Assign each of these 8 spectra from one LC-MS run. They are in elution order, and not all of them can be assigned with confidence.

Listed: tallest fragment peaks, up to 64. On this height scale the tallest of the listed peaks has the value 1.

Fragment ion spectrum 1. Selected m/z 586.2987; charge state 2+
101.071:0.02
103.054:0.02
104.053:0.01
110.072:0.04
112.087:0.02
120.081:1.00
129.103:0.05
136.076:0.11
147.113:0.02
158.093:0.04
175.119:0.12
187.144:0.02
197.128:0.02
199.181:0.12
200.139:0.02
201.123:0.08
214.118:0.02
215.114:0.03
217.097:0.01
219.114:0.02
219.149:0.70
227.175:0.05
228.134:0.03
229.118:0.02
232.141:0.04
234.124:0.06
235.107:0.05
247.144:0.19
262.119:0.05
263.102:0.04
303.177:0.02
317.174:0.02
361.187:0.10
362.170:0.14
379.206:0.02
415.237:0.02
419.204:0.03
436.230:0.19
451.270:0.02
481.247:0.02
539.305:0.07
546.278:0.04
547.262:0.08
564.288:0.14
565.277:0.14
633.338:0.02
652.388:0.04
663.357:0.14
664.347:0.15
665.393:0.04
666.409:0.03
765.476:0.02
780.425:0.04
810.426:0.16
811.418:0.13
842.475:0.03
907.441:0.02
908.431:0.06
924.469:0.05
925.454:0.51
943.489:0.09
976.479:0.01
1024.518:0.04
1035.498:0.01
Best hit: FVN(+0.98)FVQGFGR
Confidence: 0.99
Molecular formula: C56H78N14O14; Intensity explained: 68%; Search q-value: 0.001; Organism: Drosophila melanogaster
Identified fragments:
| m/z | ion |
|---|---|
| 101.071 | Q immonium |
| 112.087 | R-NH3 immonium |
| 120.081 | F immonium |
| 158.093 | y1-NH3+ |
| 175.119 | y1+ |
| 200.139 | int VQ-CO |
| 215.114 | y2-NH3+ |
| 219.149 | a2+ |
| 228.134 | int VQ |
| 232.141 | y2+ |
| 235.107 | int N(+0.98)F-CO |
| 247.144 | b2+ |
| 262.119 | int GFG |
| 263.102 | int N(+0.98)F |
| 362.170 | b3+ |
| 379.206 | y3+ |
| 419.204 | y4-NH3+ |
| 436.230 | y4+ |
| 547.262 | y5-NH3+ |
| 564.288 | y5+ |
| 663.357 | y6+ |
| 810.426 | y7+ |
| 908.431 | y8-NH3+ |
| 925.454 | y8+ |
| 1024.518 | y9+ |

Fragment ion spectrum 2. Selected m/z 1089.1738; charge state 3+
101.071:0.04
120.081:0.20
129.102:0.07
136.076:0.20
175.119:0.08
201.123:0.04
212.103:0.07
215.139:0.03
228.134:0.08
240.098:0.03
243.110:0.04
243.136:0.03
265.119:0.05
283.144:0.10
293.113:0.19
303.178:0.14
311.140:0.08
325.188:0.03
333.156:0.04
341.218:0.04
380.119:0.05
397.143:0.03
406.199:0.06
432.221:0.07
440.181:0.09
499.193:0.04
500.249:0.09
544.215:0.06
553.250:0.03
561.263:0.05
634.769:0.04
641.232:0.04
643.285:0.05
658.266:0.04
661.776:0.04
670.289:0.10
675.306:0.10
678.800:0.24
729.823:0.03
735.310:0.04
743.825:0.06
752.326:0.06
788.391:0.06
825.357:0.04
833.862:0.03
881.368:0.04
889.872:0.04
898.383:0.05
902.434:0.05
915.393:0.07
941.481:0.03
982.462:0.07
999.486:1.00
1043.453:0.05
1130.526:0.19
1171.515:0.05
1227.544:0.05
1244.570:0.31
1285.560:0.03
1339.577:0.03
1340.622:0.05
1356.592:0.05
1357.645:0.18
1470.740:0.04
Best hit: AD(-18.01)NNFNKEQQNAFYEILNMPNLNEEQR
Confidence: 0.85
Molecular formula: C140H209N41O48S; Intensity explained: 93%; Organism: Staphylococcus aureus
Identified fragments:
| m/z | ion |
|---|---|
| 101.071 | Q immonium |
| 120.081 | F immonium |
| 136.076 | Y immonium |
| 175.119 | y1+ |
| 212.103 | int PN |
| 215.139 | int EI-CO |
| 228.134 | int LN |
| 243.110 | int QN |
| 243.136 | int EI |
| 265.119 | int YE-CO |
| 283.144 | int FY-CO |
| 293.113 | int YE |
| 303.178 | y2+ |
| 311.140 | int FY |
| 325.188 | int PNL |
| 333.156 | int NAF |
| 341.218 | int ILN |
| 380.119 | b4-NH3+ |
| 397.143 | b4+ |
| 406.199 | int YEI |
| 432.221 | y3+ |
| 440.181 | int FYE |
| 500.249 | y8++ |
| 544.215 | b5+ |
| 561.263 | y4+ |
| 634.769 | b11-NH3++ |
| 641.232 | b6-NH3+ |
| 643.285 | b11++ |
| 658.266 | b6+ |
| 670.289 | b12-NH3++ |
| 675.306 | y5+ |
| 678.800 | b12++ |
| 743.825 | b13-NH3++ |
| 752.326 | b13++ |
| 788.391 | y6+ |
| 825.357 | b14-NH3++ |
| 833.862 | b14++ |
| 889.872 | b15-NH3++ |
| 898.383 | b15++ |
| 902.434 | y7+ |
| 915.393 | b8+ |
| 982.462 | y8-NH3+ |
| 999.486 | y8+ |
| 1043.453 | b9+ |
| 1130.526 | y9+ |
| 1171.515 | b10+ |
| 1227.544 | y10-NH3+ |
| 1244.570 | y10+ |
| 1285.560 | b11+ |
| 1339.577 | b12-NH3+ |
| 1340.622 | y11-NH3+ |
| 1356.592 | b12+ |
| 1357.645 | y11+ |
| 1470.740 | y12+ |

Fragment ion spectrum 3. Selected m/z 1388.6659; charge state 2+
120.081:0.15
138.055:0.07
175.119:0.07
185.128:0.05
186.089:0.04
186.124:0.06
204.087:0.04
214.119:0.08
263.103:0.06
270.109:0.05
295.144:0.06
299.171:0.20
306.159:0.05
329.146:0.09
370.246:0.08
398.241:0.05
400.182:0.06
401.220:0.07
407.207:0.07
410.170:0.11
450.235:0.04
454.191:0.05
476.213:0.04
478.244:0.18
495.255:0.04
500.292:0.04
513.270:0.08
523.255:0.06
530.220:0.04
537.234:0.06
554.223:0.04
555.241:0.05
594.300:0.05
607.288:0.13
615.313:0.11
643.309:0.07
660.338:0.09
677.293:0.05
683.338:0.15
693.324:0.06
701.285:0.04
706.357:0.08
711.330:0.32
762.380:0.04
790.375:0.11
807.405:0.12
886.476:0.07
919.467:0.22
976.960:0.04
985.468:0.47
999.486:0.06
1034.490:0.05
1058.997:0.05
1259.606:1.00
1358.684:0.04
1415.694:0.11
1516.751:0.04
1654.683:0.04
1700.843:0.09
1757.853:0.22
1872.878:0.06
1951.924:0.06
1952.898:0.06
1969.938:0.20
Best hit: LANVDFFPN(+0.98)GPSTGVPGADNVVEATMR
Confidence: 0.90
Molecular formula: C121H186N32O41S; Intensity explained: 78%
Identified fragments:
| m/z | ion |
|---|---|
| 120.081 | F immonium |
| 175.119 | y1+ |
| 185.128 | b2+ |
| 186.089 | int AN |
| 186.124 | int NV-CO |
| 214.119 | int NV |
| 263.103 | int DF |
| 270.109 | int PN(+0.98)G |
| 295.144 | int FF |
| 299.171 | b3+ |
| 306.159 | y2+ |
| 329.146 | int NVD |
| 370.246 | a4+ |
| 398.241 | b4+ |
| 400.182 | int ANVD |
| 407.207 | y3+ |
| 410.170 | int DFF |
| 454.191 | int PN(+0.98)GPS |
| 476.213 | int NVDF |
| 478.244 | y4+ |
| 495.255 | b5-H2O+ |
| 513.270 | b5+ |
| 555.241 | int PN(+0.98)GPST |
| 607.288 | y5+ |
| 643.309 | b6-NH3+ |
| 660.338 | b6+ |
| 706.357 | y6+ |
| 790.375 | b7-NH3+ |
| 807.405 | b7+ |
| 919.467 | y8+ |
| 976.960 | y20-NH3++ |
| 985.468 | y20++ |
| 1034.490 | y9+ |
| 1058.997 | y21++ |
| 1259.606 | y12+ |
| 1358.684 | y13+ |
| 1415.694 | y14+ |
| 1516.751 | y15+ |
| 1700.843 | y17+ |
| 1757.853 | y18+ |
| 1872.878 | y19+ |
| 1951.924 | y20-H2O+ |
| 1952.898 | y20-NH3+ |
| 1969.938 | y20+ |

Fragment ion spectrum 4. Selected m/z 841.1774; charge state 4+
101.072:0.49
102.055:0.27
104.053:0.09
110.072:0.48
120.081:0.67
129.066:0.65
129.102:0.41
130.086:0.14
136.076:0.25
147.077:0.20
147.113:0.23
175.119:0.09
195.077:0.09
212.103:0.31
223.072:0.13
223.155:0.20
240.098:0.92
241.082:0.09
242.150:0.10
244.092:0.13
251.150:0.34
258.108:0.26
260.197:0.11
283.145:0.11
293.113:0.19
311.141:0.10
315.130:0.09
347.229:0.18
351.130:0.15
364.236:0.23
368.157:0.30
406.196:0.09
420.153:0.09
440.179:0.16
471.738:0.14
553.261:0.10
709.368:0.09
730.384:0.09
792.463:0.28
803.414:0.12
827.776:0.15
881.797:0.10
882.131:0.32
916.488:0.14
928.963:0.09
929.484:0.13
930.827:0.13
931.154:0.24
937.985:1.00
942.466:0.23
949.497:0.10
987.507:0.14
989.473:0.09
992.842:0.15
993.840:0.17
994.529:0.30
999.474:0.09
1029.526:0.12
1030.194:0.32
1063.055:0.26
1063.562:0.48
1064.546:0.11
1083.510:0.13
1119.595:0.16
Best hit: EQQNAFYEILHLPNLTEEQRN(+0.98)GFIQSLK with an M+1 precursor
Confidence: 0.50
Next best: EQQN(+0.98)AFYEILHLPNLTEEQRN(+0.98)GFIQSLK (confidence 0.30)
Organism: Staphylococcus aureus
Identified fragments (first sequence):
| m/z | ion |
|---|---|
| 101.072 | Q immonium |
| 102.055 | a1+ |
| 110.072 | H immonium |
| 120.081 | F immonium |
| 129.102 | y1-H2O+ |
| 130.086 | y1-NH3+ |
| 136.076 | Y immonium |
| 147.113 | y1+ |
| 212.103 | int PN |
| 223.155 | int LH-CO |
| 240.098 | b2-H2O+ |
| 241.082 | b2-NH3+ |
| 242.150 | int IQ |
| 251.150 | int LH |
| 258.108 | b2+ |
| 260.197 | y2+ |
| 283.145 | int FY-CO |
| 293.113 | int YE |
| 311.141 | int FY |
| 347.229 | y3+ |
| 364.236 | int ILH |
| 368.157 | b3-H2O+ |
| 406.196 | int YEI |
| 440.179 | int FYE |
| 792.463 | y7+ |
| 881.797 | y22+++ |
| 882.131 | y22+++ iso1 |
| 930.827 | y23+++ |
| 931.154 | y23+++ iso1 |
| 937.985 | y16++ |
| 994.529 | y17++ |
| 1063.055 | y18++ |
| 1063.562 | y18++ iso1 |
| 1119.595 | y19++ |

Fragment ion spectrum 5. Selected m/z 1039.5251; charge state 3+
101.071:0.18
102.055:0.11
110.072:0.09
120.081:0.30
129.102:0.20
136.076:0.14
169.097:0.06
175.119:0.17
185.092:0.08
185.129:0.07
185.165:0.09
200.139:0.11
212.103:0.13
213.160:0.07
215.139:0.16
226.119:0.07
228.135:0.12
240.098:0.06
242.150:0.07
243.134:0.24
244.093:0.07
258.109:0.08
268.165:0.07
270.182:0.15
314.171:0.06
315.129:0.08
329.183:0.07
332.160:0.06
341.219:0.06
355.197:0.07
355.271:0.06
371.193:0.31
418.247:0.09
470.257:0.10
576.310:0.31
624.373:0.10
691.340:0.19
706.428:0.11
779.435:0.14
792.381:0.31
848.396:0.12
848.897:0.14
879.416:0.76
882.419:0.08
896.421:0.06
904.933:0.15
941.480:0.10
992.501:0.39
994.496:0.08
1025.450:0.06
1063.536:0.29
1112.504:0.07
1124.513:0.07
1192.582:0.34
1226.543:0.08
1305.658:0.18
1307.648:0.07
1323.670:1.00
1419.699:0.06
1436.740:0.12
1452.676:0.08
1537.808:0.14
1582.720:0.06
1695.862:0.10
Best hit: LEQVSSDEHVGSLAENLLEALSTDSATAAR with an M+3 precursor
Confidence: 0.99
Molecular formula: C129H213N37O52; Intensity explained: 59%; Organism: Drosophila melanogaster
Identified fragments:
| m/z | ion |
|---|---|
| 101.071 | Q immonium |
| 102.055 | E immonium |
| 110.072 | H immonium |
| 175.119 | y1+ |
| 185.129 | int LA |
| 200.139 | int QV-CO |
| 215.139 | a2+ |
| 228.135 | int QV |
| 240.098 | int EQ-H2O |
| 243.134 | b2+ |
| 244.093 | int EN |
| 258.109 | int EQ |
| 314.171 | int LAE |
| 315.129 | int AEN |
| 329.183 | int GSLA |
| 341.219 | int NLL |
| 371.193 | b3+ |
| 418.247 | y4+ |
| 470.257 | b4+ |
| 576.310 | y6+ |
| 691.340 | y7+ |
| 792.381 | y8+ |
| 848.396 | b16++ |
| 848.897 | b16++ iso1 |
| 879.416 | y9+ |
| 896.421 | b17-NH3++ |
| 904.933 | b17++ |
| 992.501 | y10+ |
| 1025.450 | b9+ |
| 1063.536 | y11+ |
| 1124.513 | b10+ |
| 1192.582 | y12+ |
| 1305.658 | y13+ |
| 1452.676 | b14+ |

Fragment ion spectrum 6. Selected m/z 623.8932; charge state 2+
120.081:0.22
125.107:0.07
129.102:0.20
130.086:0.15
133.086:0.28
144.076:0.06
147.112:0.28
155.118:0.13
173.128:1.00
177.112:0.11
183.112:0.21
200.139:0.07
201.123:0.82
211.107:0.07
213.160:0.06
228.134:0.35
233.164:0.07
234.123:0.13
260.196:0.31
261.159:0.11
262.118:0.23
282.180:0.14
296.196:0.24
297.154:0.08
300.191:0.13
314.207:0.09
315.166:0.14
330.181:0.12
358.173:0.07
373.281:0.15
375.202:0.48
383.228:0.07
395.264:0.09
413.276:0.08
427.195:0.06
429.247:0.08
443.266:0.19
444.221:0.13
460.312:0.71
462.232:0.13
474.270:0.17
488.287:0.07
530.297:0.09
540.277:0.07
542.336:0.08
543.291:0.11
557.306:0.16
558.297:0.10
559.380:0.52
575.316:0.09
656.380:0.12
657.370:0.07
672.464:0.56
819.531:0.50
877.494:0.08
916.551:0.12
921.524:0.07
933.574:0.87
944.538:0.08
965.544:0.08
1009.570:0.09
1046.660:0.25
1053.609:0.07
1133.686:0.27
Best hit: LSINFLVSLLK
Confidence: 0.65
Next best: ISINFLVSLLK (confidence 0.30)
Identified fragments (first sequence):
| m/z | ion |
|---|---|
| 120.081 | F immonium |
| 129.102 | y1-H2O+ |
| 130.086 | y1-NH3+ |
| 147.112 | y1+ |
| 173.128 | a2+ |
| 183.112 | b2-H2O+ |
| 200.139 | int IN-CO |
| 201.123 | b2+ |
| 213.160 | int LV |
| 228.134 | int IN |
| 233.164 | int FL-CO |
| 234.123 | int NF-CO |
| 260.196 | y2+ |
| 261.159 | int FL |
| 262.118 | int NF |
| 282.180 | int LVS-H2O |
| 296.196 | b3-H2O+ |
| 297.154 | int SIN-H2O |
| 300.191 | int LVS |
| 314.207 | b3+ |
| 315.166 | int SIN |
| 373.281 | y3+ |
| 375.202 | int INF |
| 413.276 | int LVSL |
| 460.312 | y4+ |
| 462.232 | int SINF |
| 474.270 | int NFLV |
| 488.287 | int INFL |
| 557.306 | b5-H2O+ |
| 559.380 | y5+ |
| 575.316 | b5+ |
| 672.464 | y6+ |
| 819.531 | y7+ |
| 916.551 | y8-NH3+ |
| 933.574 | y8+ |
| 1046.660 | y9+ |
| 1133.686 | y10+ |

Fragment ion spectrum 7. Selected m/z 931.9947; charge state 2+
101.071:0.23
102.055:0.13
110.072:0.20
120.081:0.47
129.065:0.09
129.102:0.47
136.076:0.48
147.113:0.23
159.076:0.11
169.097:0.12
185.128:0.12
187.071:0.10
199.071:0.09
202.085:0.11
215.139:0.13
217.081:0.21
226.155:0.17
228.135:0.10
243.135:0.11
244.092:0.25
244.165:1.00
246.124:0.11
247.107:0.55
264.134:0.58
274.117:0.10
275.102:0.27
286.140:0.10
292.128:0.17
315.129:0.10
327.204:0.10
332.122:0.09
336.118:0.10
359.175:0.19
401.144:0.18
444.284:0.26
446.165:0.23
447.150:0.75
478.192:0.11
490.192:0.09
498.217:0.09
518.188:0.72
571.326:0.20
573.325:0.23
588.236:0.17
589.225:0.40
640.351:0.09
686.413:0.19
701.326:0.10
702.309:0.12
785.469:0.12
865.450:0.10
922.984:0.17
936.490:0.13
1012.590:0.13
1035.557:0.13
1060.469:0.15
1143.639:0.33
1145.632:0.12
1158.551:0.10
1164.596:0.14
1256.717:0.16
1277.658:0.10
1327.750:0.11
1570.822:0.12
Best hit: QYGDAAIMNIVLESLPK with an M+1 precursor
Confidence: 0.99
Molecular formula: C83H136N20O26S; Intensity explained: 76%; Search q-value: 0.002; Organism: Drosophila melanogaster
Identified fragments:
| m/z | ion |
|---|---|
| 101.071 | a1+ |
| 102.055 | E immonium |
| 129.102 | y1-H2O+ |
| 136.076 | Y immonium |
| 147.113 | y1+ |
| 159.076 | int DA-CO |
| 185.128 | int AI |
| 187.071 | int DA |
| 199.071 | int ES-H2O |
| 215.139 | int LE-CO |
| 217.081 | int ES |
| 226.155 | y2-H2O+ |
| 228.135 | int NI |
| 243.135 | int LE |
| 244.092 | int GDA |
| 244.165 | y2+ |
| 264.134 | a2+ |
| 274.117 | b2-H2O+ |
| 275.102 | b2-NH3+ |
| 292.128 | b2+ |
| 315.129 | int GDAA |
| 327.204 | int NIV |
| 332.122 | b3-NH3+ |
| 336.118 | int YGD |
| 359.175 | int IMN |
| 444.284 | y4+ |
| 446.165 | b4-H2O+ |
| 447.150 | b4-NH3+ |
| 518.188 | b5-NH3+ |
| 573.325 | y5+ |
| 588.236 | b6-H2O+ |
| 589.225 | b6-NH3+ |
| 686.413 | y6+ |
| 701.326 | b7-H2O+ |
| 702.309 | b7-NH3+ |
| 785.469 | y7+ |
| 922.984 | parent-NH3++ |
| 1012.590 | y9+ |
| 1060.469 | b10-NH3+ |
| 1143.639 | y10+ |
| 1158.551 | b11-H2O+ |
| 1256.717 | y11+ |
| 1327.750 | y12+ |
| 1570.822 | y15+ |

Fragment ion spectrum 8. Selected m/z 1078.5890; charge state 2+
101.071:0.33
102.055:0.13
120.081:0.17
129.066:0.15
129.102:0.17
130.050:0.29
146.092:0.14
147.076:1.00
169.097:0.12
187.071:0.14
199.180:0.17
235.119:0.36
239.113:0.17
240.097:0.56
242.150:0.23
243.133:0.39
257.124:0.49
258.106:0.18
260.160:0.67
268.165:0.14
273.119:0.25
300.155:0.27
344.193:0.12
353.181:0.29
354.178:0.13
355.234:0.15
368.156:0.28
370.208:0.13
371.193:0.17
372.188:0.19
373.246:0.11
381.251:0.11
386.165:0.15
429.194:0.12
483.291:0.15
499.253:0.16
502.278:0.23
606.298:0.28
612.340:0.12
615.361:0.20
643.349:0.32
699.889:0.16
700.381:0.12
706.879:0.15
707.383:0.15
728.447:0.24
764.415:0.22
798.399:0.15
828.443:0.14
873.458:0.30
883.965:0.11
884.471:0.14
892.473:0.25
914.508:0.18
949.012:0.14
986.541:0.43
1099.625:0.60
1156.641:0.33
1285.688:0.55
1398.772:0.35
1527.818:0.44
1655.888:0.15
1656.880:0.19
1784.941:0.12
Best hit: GSGAVPHPAVLIGELEQQLLQ
Confidence: 0.99
Molecular formula: C96H158N26O30; Intensity explained: 87%; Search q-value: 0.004; Organism: Drosophila melanogaster
Identified fragments:
| m/z | ion |
|---|---|
| 101.071 | Q immonium |
| 102.055 | E immonium |
| 129.066 | y1-H2O+ |
| 130.050 | y1-NH3+ |
| 147.076 | y1+ |
| 169.097 | int PA |
| 187.071 | int GE |
| 235.119 | int PH |
| 240.097 | int EQ-H2O |
| 242.150 | y2-H2O+ |
| 243.133 | y2-NH3+ |
| 257.124 | int QQ |
| 258.106 | int EQ |
| 260.160 | y2+ |
| 268.165 | int AVP |
| 273.119 | b4+ |
| 300.155 | int IGE |
| 344.193 | a5+ |
| 353.181 | int LEQ-H2O |
| 354.178 | b5-H2O+ |
| 355.234 | y3-H2O+ |
| 368.156 | int EQQ-H2O |
| 370.208 | int QQL |
| 371.193 | int LEQ |
| 372.188 | b5+ |
| 373.246 | y3+ |
| 381.251 | int PAVL |
| 386.165 | int EQQ |
| 483.291 | y4-H2O+ |
| 499.253 | int LEQQ |
| 502.278 | int PHPAV |
| 606.298 | b7+ |
| 612.340 | y5-NH3+ |
| 615.361 | int PHPAVL |
| 643.349 | b14++ |
| 699.889 | b15++ |
| 764.415 | b16++ |
| 828.443 | b17++ |
| 873.458 | b10+ |
| 883.965 | b18-NH3++ |
| 884.471 | b18-NH3++ iso1 |
| 892.473 | b18++ |
| 949.012 | b19++ |
| 986.541 | b11+ |
| 1099.625 | b12+ |
| 1156.641 | b13+ |
| 1285.688 | b14+ |
| 1398.772 | b15+ |
| 1527.818 | b16+ |
| 1655.888 | b17+ |
| 1656.880 | b17+ iso1 |

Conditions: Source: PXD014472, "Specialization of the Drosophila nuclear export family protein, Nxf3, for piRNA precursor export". The biological material was derived from Drosophila melanogaster. Conditions of this sample: strain: w1118; material: ovary; genotype: wild type (control); time: 3-5 days old; treatment: Nxf3 immunoprecipitation; extract: anti-Nxf3 immunoprecipitate, on-bead trypsin digest. Digestion: trypsin. MS/MS on Q Exactive HF, fragmentation by HCD.